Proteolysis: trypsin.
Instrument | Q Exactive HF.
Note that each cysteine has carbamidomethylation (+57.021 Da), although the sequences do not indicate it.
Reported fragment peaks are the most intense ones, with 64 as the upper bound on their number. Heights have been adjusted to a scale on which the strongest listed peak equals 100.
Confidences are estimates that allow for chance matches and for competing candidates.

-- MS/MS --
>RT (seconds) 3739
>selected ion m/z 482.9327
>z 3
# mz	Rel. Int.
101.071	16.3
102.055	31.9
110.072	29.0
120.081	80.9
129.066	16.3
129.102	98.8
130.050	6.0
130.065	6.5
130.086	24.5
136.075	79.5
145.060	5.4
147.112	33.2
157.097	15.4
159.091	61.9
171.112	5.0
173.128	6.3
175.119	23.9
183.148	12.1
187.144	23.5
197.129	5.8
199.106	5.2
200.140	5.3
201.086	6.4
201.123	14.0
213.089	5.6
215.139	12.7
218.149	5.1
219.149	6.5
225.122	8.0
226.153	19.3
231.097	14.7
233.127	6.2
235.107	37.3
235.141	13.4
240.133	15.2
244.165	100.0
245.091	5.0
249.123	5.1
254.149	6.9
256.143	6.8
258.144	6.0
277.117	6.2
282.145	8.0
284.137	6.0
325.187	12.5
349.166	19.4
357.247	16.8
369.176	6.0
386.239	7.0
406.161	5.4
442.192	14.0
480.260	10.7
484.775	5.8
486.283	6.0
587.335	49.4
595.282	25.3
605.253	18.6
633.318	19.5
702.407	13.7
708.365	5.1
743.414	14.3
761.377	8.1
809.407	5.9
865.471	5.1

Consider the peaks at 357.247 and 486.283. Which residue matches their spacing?
The gap amounts to 129.036; the matching residue is glutamate (E) at residue mass 129.043.

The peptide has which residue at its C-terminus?
It is lysine (K).

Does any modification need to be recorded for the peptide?
No, there is none to report.

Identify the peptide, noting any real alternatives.
KVFEEAGVTELPK
Certainty: very high, 99%

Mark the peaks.
y1 147.11, y2 244.17, y3 357.25, y4 486.28, y5 587.34, b5 633.32, b7 761.38, y1-H2O 129.10, y1-NH3 130.09, y2-H2O 226.15, int GVT-H2O 240.13, int GVT 258.14, immonium E 102.06, immonium F 120.08